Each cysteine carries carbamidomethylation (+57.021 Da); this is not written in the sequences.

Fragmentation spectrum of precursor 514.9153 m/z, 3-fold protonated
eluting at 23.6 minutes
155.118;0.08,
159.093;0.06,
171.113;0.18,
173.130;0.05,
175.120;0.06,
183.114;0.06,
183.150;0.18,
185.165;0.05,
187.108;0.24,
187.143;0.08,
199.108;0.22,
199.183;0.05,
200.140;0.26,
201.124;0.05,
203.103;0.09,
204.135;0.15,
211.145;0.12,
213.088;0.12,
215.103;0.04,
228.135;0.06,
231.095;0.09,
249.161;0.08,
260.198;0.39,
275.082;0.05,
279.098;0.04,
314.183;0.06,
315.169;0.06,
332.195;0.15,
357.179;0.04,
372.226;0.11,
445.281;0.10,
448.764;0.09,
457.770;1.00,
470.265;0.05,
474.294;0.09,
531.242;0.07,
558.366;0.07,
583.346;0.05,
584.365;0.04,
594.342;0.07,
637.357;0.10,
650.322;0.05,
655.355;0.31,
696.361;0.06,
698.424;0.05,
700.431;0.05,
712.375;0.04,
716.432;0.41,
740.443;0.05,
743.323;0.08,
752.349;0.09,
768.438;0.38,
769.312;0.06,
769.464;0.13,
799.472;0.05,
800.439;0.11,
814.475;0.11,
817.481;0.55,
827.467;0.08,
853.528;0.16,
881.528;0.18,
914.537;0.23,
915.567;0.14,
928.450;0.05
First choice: KQNCPDYYDVIK (0.90)
Elemental formula: C68H103N17O22S
Theoretical neutral mass: 1541.7184 Da
Explained intensity: 8%
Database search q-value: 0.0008
Precursor neutral mass: 1541.724 Da
Residues the ladder does not order: K1-D6, D9-V10, I11-K12
Ion assignments: y2+ at 260.20 | y5+ at 637.36 | y4+ at 474.29 | b6+ at 743.32

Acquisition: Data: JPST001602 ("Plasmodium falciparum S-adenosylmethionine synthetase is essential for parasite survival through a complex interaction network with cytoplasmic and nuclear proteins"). Enzyme: trypsin. Dissociation method: HCD.